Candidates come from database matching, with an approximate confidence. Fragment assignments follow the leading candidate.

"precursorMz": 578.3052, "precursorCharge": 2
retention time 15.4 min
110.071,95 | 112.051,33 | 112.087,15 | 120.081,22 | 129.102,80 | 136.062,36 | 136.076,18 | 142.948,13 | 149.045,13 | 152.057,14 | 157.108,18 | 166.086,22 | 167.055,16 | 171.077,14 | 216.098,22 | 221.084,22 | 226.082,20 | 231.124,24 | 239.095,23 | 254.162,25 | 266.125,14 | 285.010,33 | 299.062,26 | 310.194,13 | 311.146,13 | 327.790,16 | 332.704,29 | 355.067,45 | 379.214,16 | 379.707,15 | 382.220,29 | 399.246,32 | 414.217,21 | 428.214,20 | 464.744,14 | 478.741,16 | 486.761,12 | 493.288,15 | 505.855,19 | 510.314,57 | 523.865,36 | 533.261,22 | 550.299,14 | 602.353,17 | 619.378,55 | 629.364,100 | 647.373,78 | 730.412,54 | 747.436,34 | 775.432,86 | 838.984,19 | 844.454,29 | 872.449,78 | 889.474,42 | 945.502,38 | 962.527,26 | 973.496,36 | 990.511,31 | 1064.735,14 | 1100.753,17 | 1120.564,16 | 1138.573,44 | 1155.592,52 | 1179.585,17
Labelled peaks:
166.086 → y1
254.162 → b2
382.220 → b3
510.314 → b4
647.373 → b5
775.432 → b6
889.474 → b7
493.288 → b4-NH3
629.364 → b5-H2O
379.214 → b6-H2O(2+)
379.707 → b6-NH3(2+)
872.449 → b7-NH3
973.496 → b8-NH3
486.761 → b8-H2O(2+)
619.378 → a5
747.436 → a6
110.071 → immonium H
112.087 → immonium R-NH3
120.081 → immonium F
Proposed sequence: RPQKHQNTF (near certain)
Chemical formula: C50H78N18O14
Share of listed intensity explained: 43%
Cleavages seen: 7 of 8
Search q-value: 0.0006
Source protein: Uncharacterized protein C9orf85 (C9orf85, Q96MD7)
Precursor neutral mass: 1154.596 Da
Order taken from the database: R1-P2

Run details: The sample was taken from Homo sapiens. Sample details: material: lung tumor tissue; clinical group: non-small cell lung carcinoma; extract: MHC class I immunoprecipitation (W6/32), eluted peptides. No protease was added before measurement. Instrument used: orbitrap.